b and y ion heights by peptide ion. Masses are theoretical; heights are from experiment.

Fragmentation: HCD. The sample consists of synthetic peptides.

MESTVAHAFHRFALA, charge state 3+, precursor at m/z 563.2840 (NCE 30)
• 714.3807 [100] [y13²⁺]
• 778.9020 [52] [y14²⁺]
• 261.0904 [24] [b2]
• 932.5101 [16] [y8]
• 670.8647 [15] [y12²⁺]
• 861.4730 [15] [y7]
• 535.2881 [14] [y9²⁺]
• 570.8067 [13] [y10²⁺]
• 620.3409 [11] [y11²⁺]
• 1069.5690 [6] [y9]
• 577.3456 [6] [y5]
• 203.1390 [4] [y2]
• 1140.6061 [4] [y10]
• 466.7587 [3] [y8²⁺]
• 348.1224 [2] [b3]
• 357.7059 [2] [y6²⁺]

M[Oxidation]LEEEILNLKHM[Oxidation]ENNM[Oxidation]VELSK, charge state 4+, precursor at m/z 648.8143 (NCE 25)
• 778.0435 [100] [y19³⁺]
• 735.0293 [46] [y18³⁺]
• 859.9136 [40] [y14²⁺]
• 261.1267 [36] [b2]
• 815.7382 [28] [y20³⁺]
• 757.3731 [20] [b12²⁺]
• 916.4557 [18] [y15²⁺]
• 575.3399 [17] [y5]
• 624.2939 [17] [b15³⁺]
• 761.3386 [16] [b6]
• 390.1693 [15] [b3]
• 476.2715 [14] [y4]
• 692.0151 [14] [y17³⁺]
• 611.3062 [12] [y15³⁺]
• 746.3502 [12] [y12²⁺]
• 802.8922 [12] [y13²⁺]
• 234.1448 [11] [y2]
• 147.1128 [9] [y1]
• 347.2289 [9] [y3]
• 722.3753 [9] [y6]
• 673.3058 [8] [b16³⁺]
• 573.6115 [8] [y14³⁺]
• 682.3027 [7] [y11²⁺]
• 548.2654 [7] [b13³⁺]
• 836.4182 [7] [y7]
• 475.7342 [6] [y8²⁺]
• 874.4227 [5] [b7]
• 535.5972 [5] [y13³⁺]
• 418.7128 [5] [y7²⁺]
• 613.7732 [4] [y10²⁺]

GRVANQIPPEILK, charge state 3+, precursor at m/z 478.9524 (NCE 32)
• 696.4291 [100] [y6]
• 626.3369 [78] [b6]
• 599.3763 [16] [y5]
• 498.2783 [16] [b5]
• 348.7182 [10] [y6²⁺]
• 313.6721 [9] [b6²⁺]
• 249.6428 [8] [b5²⁺]
• 384.2354 [7] [b4]
• 739.4210 [4] [b7]
• 147.1128 [3] [y1]
• 373.2809 [3] [y3]
• 313.1983 [2] [b3]
• 260.1969 [2] [y2]
• 214.1299 [2] [b2]
• 809.5131 [2] [y7]
• 502.3235 [2] [y4]
• 187.1441 [1] [y3²⁺]

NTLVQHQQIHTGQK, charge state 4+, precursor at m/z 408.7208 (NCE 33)
• 538.7834 [100] [y9²⁺]
• 433.2405 [94] [y4]
• 570.2994 [64] [y5]
• 147.1128 [60] [y1]
• 435.2337 [54] [y11³⁺]
• 332.1928 [45] [y3]
• 939.5007 [25] [y8]
• 359.5247 [24] [y9³⁺]
• 216.0979 [23] [b2]
• 683.3835 [22] [y6]
• 811.4421 [21] [y7]
• 285.6534 [17] [y5²⁺]
• 652.3469 [17] [y11²⁺]
• 453.2372 [17] [b12³⁺]
• 602.8127 [12] [y10²⁺]
• 470.2540 [12] [y8²⁺]
• 402.2109 [10] [y10³⁺]
• 275.1714 [9] [y2]
• 1076.5596 [9] [y9]
• 472.9284 [9] [y12³⁺]
• 475.2462 [9] [b8²⁺]
• 411.2169 [6] [b7²⁺]
• 347.1876 [6] [b6²⁺]
• 406.2247 [5] [y7²⁺]
• 217.1239 [5] [y4²⁺]
• 949.4850 [4] [b8]

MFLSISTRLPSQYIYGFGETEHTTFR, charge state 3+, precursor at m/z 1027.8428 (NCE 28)
• 1281.5858 [100] [y11]
• 279.1162 [88] [b2]
• 1077.4960 [81] [y9]
• 1444.6492 [81] [y12]
• 722.8282 [61] [y12²⁺]
• 1049.5812 [53] [b9]
• 762.8976 [52] [b13²⁺]
• 641.2966 [37] [y11²⁺]
• 891.4319 [34] [y7]
• 1224.5643 [33] [y10]
• 1345.6641 [32] [y23²⁺]
• 661.3416 [32] [y5]
• 539.2516 [27] [y9²⁺]
• 392.2002 [26] [b3]
• 1245.6061 [25] [y21²⁺]
• 524.2827 [24] [y4]
• 681.3659 [23] [b12²⁺]
• 479.2323 [22] [b4]
• 1402.2062 [21] [y24²⁺]
• 936.4971 [20] [b8]
• 1524.7880 [20] [b13]
• 1020.4745 [18] [y8]
• 1361.7246 [18] [b12]
• 612.7858 [18] [y10²⁺]
• 1637.8719 [17] [b14]
• 819.4396 [16] [b14²⁺]
• 423.2350 [15] [y3]
• 175.1190 [14] [y1]
• 790.3842 [14] [y6]
• 779.3702 [11] [y13²⁺]
• 1557.7333 [11] [y13]
• 860.9019 [11] [y14²⁺]
• 331.1745 [10] [y5²⁺]
• 525.2943 [10] [b9²⁺]
• 1202.0901 [9] [y20²⁺]
• 1302.1481 [8] [y22²⁺]
• 929.4820 [8] [b16²⁺]
• 1475.7404 [8] [y25²⁺]
• 446.2196 [7] [y7²⁺]
• 1233.6660 [7] [b11]
• 679.3484 [7] [b6]
• 510.7409 [6] [y8²⁺]

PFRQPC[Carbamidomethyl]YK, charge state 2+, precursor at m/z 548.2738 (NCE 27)
• 949.4349 [100] [b7]
• 786.3716 [83] [b6]
• 310.1761 [80] [y2]
• 147.1128 [77] [y1]
• 393.6894 [66] [b6²⁺]
• 567.2595 [54] [y4]
• 529.2881 [51] [b4]
• 998.4877 [40] [y7]
• 475.2211 [40] [b7²⁺]
• 851.4193 [38] [y6]
• 401.2296 [35] [b3]
• 499.7475 [27] [y7²⁺]
• 470.2068 [10] [y3]
• 245.1284 [9] [b2]

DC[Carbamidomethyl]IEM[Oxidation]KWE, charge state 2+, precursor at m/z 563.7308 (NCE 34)
• 276.0649 [100] [b2]
• 148.0604 [24] [y1]
• 462.2347 [22] [y3]
• 738.3127 [12] [y5]
• 609.2701 [10] [y4]
• 851.3968 [9] [y6]
• 334.1397 [9] [y2]
• 389.1489 [7] [b3]
• 518.1915 [4] [b4]
• 426.2020 [2] [y6²⁺]
• 665.2269 [2] [b5]
• 979.4012 [1] [b7]
• 490.2042 [1] [b7²⁺]
• 506.2173 [1] [y7²⁺]
• 793.3219 [1] [b6]
• 397.1646 [1] [b6²⁺]
• 369.6600 [1] [y5²⁺]

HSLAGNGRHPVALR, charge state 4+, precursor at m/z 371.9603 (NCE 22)
• 278.1843 [100] [y5²⁺]
• 465.7363 [87] [b9²⁺]
• 359.2401 [60] [y3]
• 466.2408 [44] [b5]
• 449.9250 [27] [y13³⁺]
• 458.3085 [21] [y4]
• 574.3258 [20] [y11²⁺]
• 397.2068 [14] [b8²⁺]
• 555.3613 [11] [y5]
• 538.8073 [10] [y10²⁺]
• 225.0982 [10] [b2]
• 310.8266 [9] [b9³⁺]
• 376.2003 [8] [b11³⁺]
• 453.2750 [8] [y8²⁺]
• 420.9143 [8] [y12³⁺]
• 793.4064 [7] [b8]
• 338.1823 [7] [b3]
• 510.2965 [6] [y9²⁺]
• 175.1190 [5] [y1]
• 383.2196 [5] [y11³⁺]
• 288.2030 [4] [y2]
• 409.2194 [3] [b4]
• 343.1775 [3] [b10³⁺]
• 399.8794 [3] [b12³⁺]
• 359.5406 [3] [y10³⁺]
• 340.5334 [1] [y9³⁺]
• 346.7137 [1] [y6²⁺]
• 205.1133 [1] [b4²⁺]